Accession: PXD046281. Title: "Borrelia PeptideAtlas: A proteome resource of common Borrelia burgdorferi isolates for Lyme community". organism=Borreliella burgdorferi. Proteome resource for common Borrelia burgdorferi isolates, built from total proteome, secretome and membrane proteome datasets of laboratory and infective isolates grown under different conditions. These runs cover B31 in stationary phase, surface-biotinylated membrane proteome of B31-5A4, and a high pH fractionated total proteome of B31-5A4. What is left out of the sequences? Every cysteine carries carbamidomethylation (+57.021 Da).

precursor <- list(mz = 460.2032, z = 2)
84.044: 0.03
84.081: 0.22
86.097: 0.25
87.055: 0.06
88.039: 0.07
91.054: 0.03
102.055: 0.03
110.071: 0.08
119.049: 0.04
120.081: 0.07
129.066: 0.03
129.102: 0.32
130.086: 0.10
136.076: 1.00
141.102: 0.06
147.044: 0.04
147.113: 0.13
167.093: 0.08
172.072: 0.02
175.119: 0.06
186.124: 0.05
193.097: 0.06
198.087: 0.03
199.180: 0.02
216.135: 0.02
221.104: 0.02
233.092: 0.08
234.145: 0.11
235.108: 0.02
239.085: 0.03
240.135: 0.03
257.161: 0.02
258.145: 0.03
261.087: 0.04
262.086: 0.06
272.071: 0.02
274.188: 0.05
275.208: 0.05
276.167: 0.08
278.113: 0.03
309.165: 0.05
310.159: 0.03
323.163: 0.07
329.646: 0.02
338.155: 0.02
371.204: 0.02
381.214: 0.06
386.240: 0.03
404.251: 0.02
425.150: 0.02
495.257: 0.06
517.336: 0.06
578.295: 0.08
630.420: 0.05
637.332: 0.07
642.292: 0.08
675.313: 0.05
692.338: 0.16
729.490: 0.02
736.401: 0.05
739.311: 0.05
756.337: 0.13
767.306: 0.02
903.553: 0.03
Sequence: YNM[Oxidation]NFSK - 0.99
Modified residues: oxidation on M3
Theoretical neutral mass: 918.3906 Da
Cleavages seen: 6 of 6
Stretches of unproven order: none
Matched peaks: [(136.076, "imm Y"), (129.102, "y1-H2O"), (84.081, "imm K-NH3"), (692.338, "y6-CH4SO"), (147.113, "y1"), (756.337, "y6"), (234.145, "y2"), (130.086, "y1-NH3"), (578.295, "y5-CH4SO"), (642.292, "y5"), (120.081, "imm F"), (381.214, "y3"), (495.257, "y4"), (87.055, "imm N"), (739.311, "y6-NH3"), (261.087, "b2-NH3"), (278.113, "b2"), (216.135, "y2-H2O"), (425.150, "b3")]